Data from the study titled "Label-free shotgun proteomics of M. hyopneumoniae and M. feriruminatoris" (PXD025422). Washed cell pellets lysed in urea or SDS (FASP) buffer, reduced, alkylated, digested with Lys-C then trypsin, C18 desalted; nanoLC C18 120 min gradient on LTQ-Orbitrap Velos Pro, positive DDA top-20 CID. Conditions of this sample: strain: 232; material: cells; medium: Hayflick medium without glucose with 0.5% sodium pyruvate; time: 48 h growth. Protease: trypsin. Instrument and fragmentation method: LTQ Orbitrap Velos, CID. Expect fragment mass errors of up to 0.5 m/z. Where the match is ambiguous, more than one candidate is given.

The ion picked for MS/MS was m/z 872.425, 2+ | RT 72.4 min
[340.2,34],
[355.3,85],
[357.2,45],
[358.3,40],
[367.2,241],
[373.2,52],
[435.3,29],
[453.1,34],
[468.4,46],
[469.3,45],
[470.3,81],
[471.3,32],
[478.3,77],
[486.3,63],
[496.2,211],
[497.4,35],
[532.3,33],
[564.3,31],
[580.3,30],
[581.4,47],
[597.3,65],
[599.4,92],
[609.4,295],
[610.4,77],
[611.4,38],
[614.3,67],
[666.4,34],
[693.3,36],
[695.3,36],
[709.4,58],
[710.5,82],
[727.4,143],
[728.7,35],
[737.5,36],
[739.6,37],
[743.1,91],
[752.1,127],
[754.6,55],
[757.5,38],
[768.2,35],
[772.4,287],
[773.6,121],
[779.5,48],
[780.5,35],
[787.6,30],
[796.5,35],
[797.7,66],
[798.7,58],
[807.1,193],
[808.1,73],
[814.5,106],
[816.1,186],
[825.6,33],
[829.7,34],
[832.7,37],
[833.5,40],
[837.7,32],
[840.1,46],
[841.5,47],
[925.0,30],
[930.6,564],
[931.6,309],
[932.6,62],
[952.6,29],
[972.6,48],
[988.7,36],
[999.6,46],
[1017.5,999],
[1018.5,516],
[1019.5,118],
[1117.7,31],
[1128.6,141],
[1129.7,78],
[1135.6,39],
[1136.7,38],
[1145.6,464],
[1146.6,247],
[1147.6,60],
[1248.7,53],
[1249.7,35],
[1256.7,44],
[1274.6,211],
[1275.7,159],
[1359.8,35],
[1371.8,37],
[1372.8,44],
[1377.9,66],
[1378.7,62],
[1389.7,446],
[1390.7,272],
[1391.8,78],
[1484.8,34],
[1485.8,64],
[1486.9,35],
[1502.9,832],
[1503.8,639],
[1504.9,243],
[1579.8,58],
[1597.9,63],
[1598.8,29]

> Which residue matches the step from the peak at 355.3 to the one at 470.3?
The gap is 115.0, which matches aspartate (D), residue mass 115.0.

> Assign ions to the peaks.
367.2 y3 | 496.2 y4 | 609.4 y5 | 772.4 y6 | 930.6 y8 | 1017.5 y9 | 1145.6 y10 | 1274.6 y11 | 1389.7 y12 | 1502.9 y13 | 752.1 y13^2 | 816.1 y14^2 | 355.3 b3 | 470.3 b4 | 599.4 b5 | 727.4 b6 | 814.5 b7 | 972.6 b9 | 1135.6 b10 | 1248.7 b11 | 1597.9 b14 | 478.3 y4-18 | 841.5 y7-18 | 999.6 y9-18 | 1128.6 y10-17 | 1256.7 y11-18 | 1484.8 y13-18 | 1485.8 y13-17 | 743.1 y13-18^2 | 807.1 y14-18^2 | 581.4 b5-18 | 709.4 b6-18 | 710.5 b6-17 | 796.5 b7-18 | 1579.8 b14-18 | 471.3 b4 M+1 | 497.4 y4 M+1 | 610.4 y5 M+1 | 773.6 y6 M+1 | 931.6 y8 M+1 | 1018.5 y9 M+1 | 1129.7 y10-17 M+1 | 1146.6 y10 M+1 | 1249.7 b11 M+1 | 1275.7 y11 M+1 | 1390.7 y12 M+1 | 1486.9 y13-17 M+1 | 1503.8 y13 M+1 | 1598.8 b14 M+1

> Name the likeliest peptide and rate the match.
IQLDEQSASYLEGYK
Confidence: high, 99%

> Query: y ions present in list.
y3, y4, y5, y6, y8, y9, y10, y11, y12, y13 and y14.